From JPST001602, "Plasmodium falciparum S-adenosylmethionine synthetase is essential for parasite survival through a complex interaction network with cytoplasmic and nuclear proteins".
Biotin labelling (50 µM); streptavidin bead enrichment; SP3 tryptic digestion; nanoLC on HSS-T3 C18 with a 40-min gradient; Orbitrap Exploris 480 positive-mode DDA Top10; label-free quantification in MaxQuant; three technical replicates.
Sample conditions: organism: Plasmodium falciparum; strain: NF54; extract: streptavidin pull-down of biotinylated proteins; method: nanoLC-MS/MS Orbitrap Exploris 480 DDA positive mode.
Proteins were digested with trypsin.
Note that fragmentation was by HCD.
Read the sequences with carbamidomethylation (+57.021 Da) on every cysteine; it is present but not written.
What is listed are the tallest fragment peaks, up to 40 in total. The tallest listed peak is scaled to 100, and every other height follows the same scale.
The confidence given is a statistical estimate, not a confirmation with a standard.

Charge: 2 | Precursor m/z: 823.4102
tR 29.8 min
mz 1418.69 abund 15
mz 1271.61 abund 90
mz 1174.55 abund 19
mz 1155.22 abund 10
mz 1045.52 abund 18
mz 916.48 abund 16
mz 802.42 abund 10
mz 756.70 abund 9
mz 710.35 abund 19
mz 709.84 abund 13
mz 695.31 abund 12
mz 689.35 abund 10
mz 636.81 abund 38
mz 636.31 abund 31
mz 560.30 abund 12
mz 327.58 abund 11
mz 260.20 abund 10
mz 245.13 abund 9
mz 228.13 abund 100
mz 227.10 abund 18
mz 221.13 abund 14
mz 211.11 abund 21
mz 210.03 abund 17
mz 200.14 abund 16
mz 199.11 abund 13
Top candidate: LNFPEENLENGEIK, 99%
Molecular formula: C72H112N18O26 | Mass error: +3.8 ppm | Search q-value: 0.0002 | Neutral mass: 1644.806 Da | Order not fixed by the main ion series: L1-N2, N10-E12, I13-K14
Interpreted peaks: 199.11 [int(PE-CO)], 200.14 [a2], 211.11 [b2-NH3], 227.10 [int(PE)], 228.13 [b2], 245.13 [int(FP)], 260.20 [y2], 560.30 [y5], 636.31 [y11++], 636.81 [y11++ isotope], 689.35 [y6], 709.84 [y12++], 710.35 [y12++ isotope], 802.42 [y7], 916.48 [y8], 1045.52 [y9], 1174.55 [y10], 1271.61 [y11], 1418.69 [y12]